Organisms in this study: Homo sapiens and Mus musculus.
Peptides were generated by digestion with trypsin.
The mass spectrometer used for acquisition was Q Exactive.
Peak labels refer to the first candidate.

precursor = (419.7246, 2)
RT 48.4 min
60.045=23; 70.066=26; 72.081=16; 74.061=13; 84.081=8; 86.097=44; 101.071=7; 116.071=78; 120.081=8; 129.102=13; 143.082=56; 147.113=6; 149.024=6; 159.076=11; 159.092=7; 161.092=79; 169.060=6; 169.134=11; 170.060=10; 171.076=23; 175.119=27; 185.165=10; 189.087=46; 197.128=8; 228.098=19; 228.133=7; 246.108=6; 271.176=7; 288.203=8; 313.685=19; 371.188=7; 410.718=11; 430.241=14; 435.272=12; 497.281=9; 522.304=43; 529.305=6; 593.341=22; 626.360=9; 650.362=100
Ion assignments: y1 +R = 175.119, y2 +I = 288.203, y3 +F = 435.272, y4 +S = 522.304, y5 +A = 593.341, y6 +G = 650.362, b2 +ST = 189.087, b3 +G = 246.108, y2-NH3 = 271.176, b2-H2O = 171.076, b3-H2O = 228.098, a1 = 60.045, a2 = 161.092, prec-H2O²⁺ = 410.718, TG internal = 159.076, imm T = 74.061, imm L/I = 86.097, imm F = 120.081
Peptide call: STGASFIR
Probability correct: 0.99
Mods: none
Share of listed intensity explained: 60%
Observed mass: 837.435 Da